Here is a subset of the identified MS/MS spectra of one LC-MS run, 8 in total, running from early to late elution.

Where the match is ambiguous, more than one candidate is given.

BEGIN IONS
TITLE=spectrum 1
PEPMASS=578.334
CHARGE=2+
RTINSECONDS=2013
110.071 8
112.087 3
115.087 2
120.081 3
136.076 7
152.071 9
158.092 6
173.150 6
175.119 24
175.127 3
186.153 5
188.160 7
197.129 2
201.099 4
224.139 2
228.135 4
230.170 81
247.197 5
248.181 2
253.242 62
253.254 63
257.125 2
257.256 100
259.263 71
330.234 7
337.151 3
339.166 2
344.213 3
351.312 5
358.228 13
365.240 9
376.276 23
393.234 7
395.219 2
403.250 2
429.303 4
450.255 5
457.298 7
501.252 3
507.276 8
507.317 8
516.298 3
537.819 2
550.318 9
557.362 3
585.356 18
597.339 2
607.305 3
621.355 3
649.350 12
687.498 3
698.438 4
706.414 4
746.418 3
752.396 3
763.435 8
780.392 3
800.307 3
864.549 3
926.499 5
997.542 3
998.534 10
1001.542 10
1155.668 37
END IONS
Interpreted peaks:
Imm-Y 136.076
whole tag 230.170
a1 365.240
y1 376.276
b1 393.234
b2 450.255
b3 507.276
y2 507.317
a5 621.355
b5 649.350
y5 706.414
a6 752.396
y6 763.435
b6 780.392
parent 1155.668
Candidates, best first:
1. [TMT6plex]-YGGAAMK[TMT6plex] (90%)
From protein: acetylglutamate kinase (KIW84_050929, A0A9D5AD54)
Organism: Pisum sativum
Measured neutral mass: 1154.653 Da
Order not fixed by the main ion series: none

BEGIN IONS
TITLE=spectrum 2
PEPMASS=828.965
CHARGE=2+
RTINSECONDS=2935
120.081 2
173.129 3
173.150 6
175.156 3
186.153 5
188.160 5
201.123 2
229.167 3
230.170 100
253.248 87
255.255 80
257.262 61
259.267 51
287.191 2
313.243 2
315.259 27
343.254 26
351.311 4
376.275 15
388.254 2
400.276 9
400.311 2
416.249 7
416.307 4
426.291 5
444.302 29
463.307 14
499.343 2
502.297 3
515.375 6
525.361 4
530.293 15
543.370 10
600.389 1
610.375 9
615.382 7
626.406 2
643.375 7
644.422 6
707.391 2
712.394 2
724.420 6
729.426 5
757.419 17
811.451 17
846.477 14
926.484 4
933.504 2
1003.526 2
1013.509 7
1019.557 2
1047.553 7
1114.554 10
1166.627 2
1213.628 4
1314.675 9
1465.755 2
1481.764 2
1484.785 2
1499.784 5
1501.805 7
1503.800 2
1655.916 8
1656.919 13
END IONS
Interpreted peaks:
Imm-F 120.081
whole tag 230.170
a1 315.259
b1 343.254
y1 376.275
a2 416.307
b2-H2O 426.291
b2 444.302
y2 463.307
a3 515.375
b3-H2O 525.361
b3 543.370
y3 610.375
b4-H2O 626.406
b4 644.422
y4-NH3 707.391
y4 724.420
y5 811.451
b6 846.477
y6 926.484
b7 933.504
y7 1013.509
a8 1019.557
b8 1047.553
y8 1114.554
y9 1213.628
y10 1314.675
parent 1656.919
Candidates, best first:
1. [TMT6plex]-ITVTSDSNFSK[TMT6plex] (99%)
Measured neutral mass: 1655.915 Da
Order not fixed by the main ion series: none

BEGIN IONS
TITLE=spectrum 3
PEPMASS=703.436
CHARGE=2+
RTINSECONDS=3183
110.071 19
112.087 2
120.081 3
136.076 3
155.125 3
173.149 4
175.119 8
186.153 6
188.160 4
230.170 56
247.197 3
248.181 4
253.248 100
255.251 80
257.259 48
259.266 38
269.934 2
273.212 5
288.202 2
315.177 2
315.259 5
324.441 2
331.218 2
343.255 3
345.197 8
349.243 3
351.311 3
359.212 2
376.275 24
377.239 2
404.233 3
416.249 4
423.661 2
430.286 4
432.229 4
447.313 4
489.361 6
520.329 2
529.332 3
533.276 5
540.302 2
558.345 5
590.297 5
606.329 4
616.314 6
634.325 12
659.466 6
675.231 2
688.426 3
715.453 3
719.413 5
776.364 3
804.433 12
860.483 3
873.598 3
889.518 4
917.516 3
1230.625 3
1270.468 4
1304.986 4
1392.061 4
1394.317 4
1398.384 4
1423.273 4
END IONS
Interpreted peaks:
whole tag 230.170
b1 345.197
y1 376.275
a2 404.233
b2 432.229
y2 489.361
b3 533.276
a4 606.329
b4-H2O 616.314
b4 634.325
y4 659.466
b6 804.433
y6 873.598
a7 889.518
b7 917.516
Candidates, best first:
1. [TMT6plex]-DSTTIGLIK[TMT6plex] (99%)
From protein: V-type proton ATPase subunit a (KIW84_074228, A0A9D4VTH7)
Organism: Pisum sativum
Measured neutral mass: 1404.857 Da
Order not fixed by the main ion series: none

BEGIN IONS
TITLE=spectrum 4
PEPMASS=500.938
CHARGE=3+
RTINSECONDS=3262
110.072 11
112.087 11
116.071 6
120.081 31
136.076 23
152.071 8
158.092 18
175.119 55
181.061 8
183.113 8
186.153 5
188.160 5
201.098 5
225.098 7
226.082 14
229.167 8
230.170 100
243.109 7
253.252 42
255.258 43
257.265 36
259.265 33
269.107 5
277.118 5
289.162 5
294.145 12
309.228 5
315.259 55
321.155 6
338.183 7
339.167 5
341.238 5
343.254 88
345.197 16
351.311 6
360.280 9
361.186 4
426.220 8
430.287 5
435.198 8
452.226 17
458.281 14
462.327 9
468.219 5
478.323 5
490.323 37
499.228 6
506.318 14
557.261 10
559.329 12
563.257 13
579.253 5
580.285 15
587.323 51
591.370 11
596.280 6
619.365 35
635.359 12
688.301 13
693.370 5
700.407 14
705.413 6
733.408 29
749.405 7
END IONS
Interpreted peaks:
Imm-H 110.072
Imm-R-NH3 112.087
y1-NH3 158.092
y1 175.119
whole tag 230.170
y2 289.162
b1 345.197
y3 426.220
a2 430.287
b2 458.281
y4 557.261
a3 559.329
b3 587.323
y5 688.301
b4 700.407
Candidates, best first:
1. [TMT6plex]-DLELLMMHNR (90%)
Measured neutral mass: 1499.792 Da
Order not fixed by the main ion series: none

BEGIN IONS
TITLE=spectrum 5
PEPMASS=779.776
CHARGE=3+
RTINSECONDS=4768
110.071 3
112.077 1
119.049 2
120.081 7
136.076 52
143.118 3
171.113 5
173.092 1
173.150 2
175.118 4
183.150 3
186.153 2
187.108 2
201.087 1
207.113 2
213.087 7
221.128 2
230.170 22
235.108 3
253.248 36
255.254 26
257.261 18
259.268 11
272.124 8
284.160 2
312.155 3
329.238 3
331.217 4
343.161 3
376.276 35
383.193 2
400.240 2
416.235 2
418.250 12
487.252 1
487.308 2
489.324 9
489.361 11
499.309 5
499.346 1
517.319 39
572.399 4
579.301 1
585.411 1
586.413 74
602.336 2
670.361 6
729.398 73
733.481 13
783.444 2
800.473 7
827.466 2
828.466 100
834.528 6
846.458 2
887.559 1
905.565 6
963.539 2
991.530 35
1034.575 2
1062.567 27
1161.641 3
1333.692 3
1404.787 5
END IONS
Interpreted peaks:
Imm-F 120.081
Imm-Y 136.076
AV-CO internal 143.118
AV internal 171.113
AT internal 173.092
SV internal 187.108
YA-CO internal 207.113
PD internal 213.087
whole tag 230.170
YA internal 235.108
VGD internal 272.124
SVP internal 284.160
VPD internal 312.155
b1 331.217
AVGD internal 343.161
y1 376.276
b2-H2O 400.240
b2 418.250
a3 489.324
y2 489.361
b3-H2O 499.309
b3 517.319
y3 586.413
b5 729.398
y4 733.481
a6 800.473
b6 828.466
y5 834.528
y6-H2O 887.559
y6 905.565
a7 963.539
b7 991.530
a8 1034.575
b8 1062.567
b9 1161.641
b11 1333.692
Candidates, best first:
1. [TMT6plex]-TSVPDVYAVGDVATFPLK[TMT6plex] (99%)
Measured neutral mass: 2336.306 Da
Order not fixed by the main ion series: P4-D5, G10-D11

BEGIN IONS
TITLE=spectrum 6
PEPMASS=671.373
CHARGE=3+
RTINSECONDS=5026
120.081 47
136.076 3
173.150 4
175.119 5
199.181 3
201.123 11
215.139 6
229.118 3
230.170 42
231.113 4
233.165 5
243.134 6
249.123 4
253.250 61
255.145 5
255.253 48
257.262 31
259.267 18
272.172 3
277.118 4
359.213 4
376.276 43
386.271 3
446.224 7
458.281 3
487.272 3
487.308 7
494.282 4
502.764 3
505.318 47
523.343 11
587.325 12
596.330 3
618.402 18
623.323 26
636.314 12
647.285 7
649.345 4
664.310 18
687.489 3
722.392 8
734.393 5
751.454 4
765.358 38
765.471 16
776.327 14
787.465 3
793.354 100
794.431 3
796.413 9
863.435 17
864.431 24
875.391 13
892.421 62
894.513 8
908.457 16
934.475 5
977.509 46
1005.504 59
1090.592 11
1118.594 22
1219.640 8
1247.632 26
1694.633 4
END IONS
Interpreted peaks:
Imm-F 120.081
EV-CO internal 201.123
LE-CO internal 215.139
EV internal 229.118
whole tag 230.170
LE internal 243.134
EF-CO internal 249.123
EF internal 277.118
y1 376.276
b1 386.271
y2-H2O 487.308
y2 505.318
y3 618.402
a3 636.314
b3-NH3 647.285
b3 664.310
a4 765.358
y4 765.471
b4-NH3 776.327
b4 793.354
a5 864.431
b5-NH3 875.391
b5 892.421
y5 894.513
a6 977.509
b6 1005.504
a7 1090.592
b7 1118.594
a8 1219.640
b8 1247.632
Candidates, best first:
1. [+229.1629]-RC[+45.9877]EEVLLEFIEK[+229.1629] (90%)
From protein: Poly [ADP-ribose] polymerase (KIW84_074439, A0A9D4VTX5)
Organism: Pisum sativum
Measured neutral mass: 2011.097 Da

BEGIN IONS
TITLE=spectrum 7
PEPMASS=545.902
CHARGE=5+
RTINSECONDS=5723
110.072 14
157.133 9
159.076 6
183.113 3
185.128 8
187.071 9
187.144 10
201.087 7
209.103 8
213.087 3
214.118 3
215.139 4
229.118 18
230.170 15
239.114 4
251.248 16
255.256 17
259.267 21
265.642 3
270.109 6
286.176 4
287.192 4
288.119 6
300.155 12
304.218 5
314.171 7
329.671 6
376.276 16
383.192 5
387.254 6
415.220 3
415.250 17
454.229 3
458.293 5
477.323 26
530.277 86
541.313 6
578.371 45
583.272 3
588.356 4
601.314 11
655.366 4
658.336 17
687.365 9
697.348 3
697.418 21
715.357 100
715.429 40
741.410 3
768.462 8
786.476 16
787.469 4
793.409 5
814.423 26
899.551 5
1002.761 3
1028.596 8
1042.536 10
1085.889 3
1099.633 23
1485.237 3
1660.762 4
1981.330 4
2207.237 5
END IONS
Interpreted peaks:
Imm-H 110.072
AI-CO internal 157.133
DA-CO internal 159.076
AI internal 185.128
DA internal 187.071
TI-CO internal 187.144
AE internal 201.087
AH internal 209.103
GGV internal 214.118
TI internal 215.139
LD internal 229.118
whole tag 230.170
HT internal 239.114
GET-H2O internal 270.109
TIA internal 286.176
b1 287.192
GET internal 288.119
LDA internal 300.155
IAE internal 314.171
y1 376.276
a2 387.254
ETIA internal 415.220
b2 415.250
y2 477.323
b3 530.277
y8-H2O^2 541.313
y3 578.371
b4 601.314
b5 658.336
a6 687.365
b6-H2O 697.348
y4-H2O 697.418
b6 715.357
y4 715.429
y12-H2O^2 741.410
y5-H2O 768.462
b7 814.423
y6 899.551
y7 1028.596
b9 1042.536
y8 1099.633
Candidates, best first:
1. [TMT6plex]-GQDAGGVLDAIGETIAEIAHTTK[TMT6plex] (99%)
Measured neutral mass: 2724.474 Da
Order not fixed by the main ion series: L8-D9, A10-I15, I18-A19

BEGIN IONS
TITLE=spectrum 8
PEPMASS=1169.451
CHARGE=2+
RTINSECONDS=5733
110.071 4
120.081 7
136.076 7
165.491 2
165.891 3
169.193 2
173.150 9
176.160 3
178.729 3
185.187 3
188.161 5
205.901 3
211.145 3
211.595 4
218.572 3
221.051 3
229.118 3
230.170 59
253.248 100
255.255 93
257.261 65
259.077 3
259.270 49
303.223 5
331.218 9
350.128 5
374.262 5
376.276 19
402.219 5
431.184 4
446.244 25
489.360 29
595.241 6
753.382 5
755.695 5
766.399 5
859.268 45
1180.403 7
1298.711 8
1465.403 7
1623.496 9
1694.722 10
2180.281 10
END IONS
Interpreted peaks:
Imm-Y 136.076
whole tag 230.170
a1 303.223
b1 331.218
y1 376.276
b2 446.244
y2 489.360
b3 595.241
y4 753.382
b5 859.268
Candidates, best first:
1. [+229.1629]-TDC[+45.9877]C[+45.9877]DWYC[+45.9877]VEC[+45.9877]DIK[+229.1629] (90%)
From protein: Leucine-rich repeat-containing N-terminal plant-type domain-containing protein (KIW84_032388, A0A9D5AYM3)
Organism: Pisum sativum
Measured neutral mass: 2336.887 Da

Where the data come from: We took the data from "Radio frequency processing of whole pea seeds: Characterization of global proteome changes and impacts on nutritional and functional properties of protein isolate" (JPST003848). The sample comes from Lathyrus oleraceus subsp. oleraceus. Conditions of this sample: material: seed protein isolate. Digestion protease: trypsin. Spectrometer: Q Exactive.